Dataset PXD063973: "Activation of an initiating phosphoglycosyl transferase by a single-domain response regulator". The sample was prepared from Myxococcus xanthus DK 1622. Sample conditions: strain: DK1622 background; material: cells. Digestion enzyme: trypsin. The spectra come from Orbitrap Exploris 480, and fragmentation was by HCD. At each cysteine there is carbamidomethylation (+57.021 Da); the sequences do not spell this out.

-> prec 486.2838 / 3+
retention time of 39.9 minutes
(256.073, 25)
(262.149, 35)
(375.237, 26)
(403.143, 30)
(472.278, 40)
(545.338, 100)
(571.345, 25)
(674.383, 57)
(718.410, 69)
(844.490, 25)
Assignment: EVASLLGLEGLLSR (confidence 0.90)
Modified residues: none
Chemical formula: C64H113N17O21
Precursor mass error: -0.1 ppm
Bond coverage: 5 of 13
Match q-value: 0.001
Species: Myxococcus xanthus
Fragment matches:
y(2): 262.149
y(3): 375.237
y(5): 545.338
y(6): 674.383
y(8): 844.490